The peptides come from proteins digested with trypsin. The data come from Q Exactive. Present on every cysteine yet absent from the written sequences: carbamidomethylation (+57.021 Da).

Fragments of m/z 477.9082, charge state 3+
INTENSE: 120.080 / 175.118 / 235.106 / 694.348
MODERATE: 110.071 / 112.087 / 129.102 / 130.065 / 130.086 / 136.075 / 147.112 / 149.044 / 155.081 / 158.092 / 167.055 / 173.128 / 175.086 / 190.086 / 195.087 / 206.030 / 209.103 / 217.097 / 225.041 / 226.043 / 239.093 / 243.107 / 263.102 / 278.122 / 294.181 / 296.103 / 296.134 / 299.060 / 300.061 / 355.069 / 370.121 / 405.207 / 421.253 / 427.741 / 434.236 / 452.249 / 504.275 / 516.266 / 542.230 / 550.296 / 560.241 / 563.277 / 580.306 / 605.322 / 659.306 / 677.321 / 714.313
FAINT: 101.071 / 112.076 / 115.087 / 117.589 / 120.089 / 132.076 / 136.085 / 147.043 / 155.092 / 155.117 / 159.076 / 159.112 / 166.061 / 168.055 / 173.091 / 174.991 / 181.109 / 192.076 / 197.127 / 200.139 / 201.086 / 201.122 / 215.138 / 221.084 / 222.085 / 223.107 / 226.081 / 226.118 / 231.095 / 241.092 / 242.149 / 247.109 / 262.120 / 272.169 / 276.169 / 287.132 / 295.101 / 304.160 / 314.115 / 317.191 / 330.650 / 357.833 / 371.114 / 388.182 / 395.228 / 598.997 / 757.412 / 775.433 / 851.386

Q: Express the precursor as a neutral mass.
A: Result 1430.703 Da; calc: (m/z − 1.00728) × 3.

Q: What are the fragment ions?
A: y1 175.12 | y2 304.16 | y3 405.21 | y4 504.28 | y5 605.32 | y7 775.43 | b2 209.10 | b3 296.13 | b5 560.24 | b7 714.31 | y1-NH3 158.09 | y2-NH3 287.13 | y3-NH3 388.18 | y7-H2O 757.41 | y8-H2O++ 427.74 | b3-H2O 278.12 | b5-H2O 542.23 | a2 181.11 | immonium H 110.07 | immonium R-NH3 112.09 | immonium Y 136.08

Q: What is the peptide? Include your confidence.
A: AHSYTPGLTVTER
Confidence: firm

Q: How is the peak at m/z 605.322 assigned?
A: The ion observed at m/z 605.322 is y5. It represents the last 5 residues (TVTER), charge 1+.